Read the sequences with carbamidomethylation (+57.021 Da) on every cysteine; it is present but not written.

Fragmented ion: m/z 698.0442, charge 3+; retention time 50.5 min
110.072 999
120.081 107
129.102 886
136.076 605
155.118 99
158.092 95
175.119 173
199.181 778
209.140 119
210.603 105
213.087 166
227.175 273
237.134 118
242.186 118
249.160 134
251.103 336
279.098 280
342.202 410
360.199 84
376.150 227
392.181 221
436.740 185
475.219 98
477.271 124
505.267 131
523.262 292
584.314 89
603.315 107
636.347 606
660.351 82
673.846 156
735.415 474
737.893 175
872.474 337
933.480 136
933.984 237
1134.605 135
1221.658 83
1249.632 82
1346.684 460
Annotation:
mz,ion
110.07,immonium H
199.18,a2
636.35,y5
136.08,immonium Y
735.42,y6
1346.68,y11
342.20,b3
872.47,y7
251.10,internal DY-28
523.26,y4
279.10,internal DY
227.18,b2
933.98,y15(2+) M+1
376.15,internal PDY
392.18,internal LDY
436.74,y7(2+)
737.89,y12(2+)
175.12,y1
213.09,internal PD
673.85,y11(2+)
933.48,y15(2+)
1134.61,y9
505.27,b4
477.27,a4
209.14,internal VH-28
242.19,internal IK
237.13,internal VH
475.22,internal PDYV
158.09,y1-17
584.31,y14(3+)
360.20,y3
1249.63,y10
660.35,y16(3+)
Ranking:
- ILDYIKPDYVHVLYQGR: confident
Mods: none | Chemical formula: C99H150N24O26 | Calculated monoisotopic mass: 2091.1153 Da | Matched intensity: 85% | Bond coverage: 14 of 16 | Organism: Escherichia coli | Order not fixed by the main ion series: Y9-V10, Q15-G16

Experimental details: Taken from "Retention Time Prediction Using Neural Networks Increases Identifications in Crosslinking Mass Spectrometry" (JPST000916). The specimen is from Escherichia coli. The study develops a neural network (xiRT) to predict chromatographic retention times of crosslinked peptides and uses them to rescore crosslink identifications. Data come from a DSS-crosslinked E. coli lysate separated by SEC, SCX, hSAX and reversed-phase chromatography, and from a crosslinked Fanconi anaemia monoubiquitin ligase complex separated by SCX and reversed phase. Proteolytic enzyme: trypsin. Acquired on Q Exactive.